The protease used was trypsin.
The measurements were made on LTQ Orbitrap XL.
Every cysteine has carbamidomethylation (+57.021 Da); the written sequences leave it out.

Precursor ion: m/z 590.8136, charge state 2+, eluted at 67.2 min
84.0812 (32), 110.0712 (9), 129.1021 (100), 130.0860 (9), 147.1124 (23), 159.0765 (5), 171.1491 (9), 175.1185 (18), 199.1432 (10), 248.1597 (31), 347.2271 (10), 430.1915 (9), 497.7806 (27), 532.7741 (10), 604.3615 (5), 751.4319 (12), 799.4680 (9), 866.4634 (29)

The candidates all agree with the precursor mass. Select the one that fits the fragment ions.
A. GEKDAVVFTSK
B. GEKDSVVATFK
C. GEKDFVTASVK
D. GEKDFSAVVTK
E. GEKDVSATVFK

D, which is GEKDFSAVVTK. Matching the b and y ions to the spectrum gives 5 for A, 5 for B, 6 for C, 8 for D and 5 for E.

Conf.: 99%
Ions assigned: 84.0812 = Imm-K-NH3, 129.1021 = y1-H2O+, 130.0860 = y1-NH3+, 147.1124 = y1+, 159.0765 = a2+, 171.1491 = int(VV-CO), 199.1432 = int(VV), 248.1597 = y2+, 347.2271 = y3+, 430.1915 = b4+, 497.7806 = y9++, 604.3615 = y6+, 751.4319 = y7+, 866.4634 = y8+